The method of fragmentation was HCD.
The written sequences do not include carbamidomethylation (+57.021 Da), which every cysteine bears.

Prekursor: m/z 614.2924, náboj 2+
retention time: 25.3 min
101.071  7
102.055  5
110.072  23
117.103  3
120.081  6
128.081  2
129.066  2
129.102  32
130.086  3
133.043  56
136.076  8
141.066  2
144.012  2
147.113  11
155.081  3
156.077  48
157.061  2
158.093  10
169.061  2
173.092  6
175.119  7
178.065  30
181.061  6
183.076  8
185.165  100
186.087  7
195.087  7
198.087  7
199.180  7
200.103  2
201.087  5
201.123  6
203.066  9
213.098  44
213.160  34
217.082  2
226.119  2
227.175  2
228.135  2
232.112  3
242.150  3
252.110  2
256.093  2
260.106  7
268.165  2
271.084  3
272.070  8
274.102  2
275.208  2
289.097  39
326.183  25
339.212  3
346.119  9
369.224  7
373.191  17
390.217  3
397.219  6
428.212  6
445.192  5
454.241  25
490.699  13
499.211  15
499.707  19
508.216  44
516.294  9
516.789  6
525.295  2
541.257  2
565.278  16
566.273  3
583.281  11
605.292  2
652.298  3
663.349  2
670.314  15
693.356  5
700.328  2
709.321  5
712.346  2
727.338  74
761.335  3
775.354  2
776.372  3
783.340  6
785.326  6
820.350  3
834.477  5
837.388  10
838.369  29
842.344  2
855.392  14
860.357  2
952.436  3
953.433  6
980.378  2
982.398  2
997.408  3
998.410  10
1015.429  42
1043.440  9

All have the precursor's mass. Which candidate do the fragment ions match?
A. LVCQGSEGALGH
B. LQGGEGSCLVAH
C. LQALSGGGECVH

A fits best. Matches (b and y ions) = 13 for A, 3 for B and 2 for C.

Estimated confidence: 99%
Fragment ions:
m/z 156.077: y1
m/z 213.098: y2
m/z 326.183: y3
m/z 397.219: y4
m/z 454.241: y5
m/z 583.281: y6
m/z 670.314: y7
m/z 727.338: y8
m/z 855.392: y9
m/z 1015.429: y10
m/z 508.216: y10++
m/z 213.160: b2
m/z 373.191: b3
m/z 195.087: y2-H2O
m/z 565.278: y6-H2O
m/z 709.321: y8-H2O
m/z 837.388: y9-H2O
m/z 838.369: y9-NH3
m/z 997.408: y10-H2O
m/z 499.211: y10-H2O++
m/z 499.707: y10-NH3++
m/z 185.165: a2
m/z 605.292: precursor-H2O++
m/z 129.066: internal-GA
m/z 158.093: internal-QG-CO
m/z 186.087: internal-QG
m/z 217.082: internal-SE
m/z 232.112: internal-VC-CO
m/z 242.150: internal-GAL
m/z 256.093: internal-GSE-H2O
m/z 260.106: internal-VC
m/z 274.102: internal-GSE
m/z 289.097: internal-CQ
m/z 346.119: internal-CQG
m/z 101.071: imm. Q
m/z 102.055: imm. E
m/z 110.072: imm. H
m/z 133.043: imm. C(cam)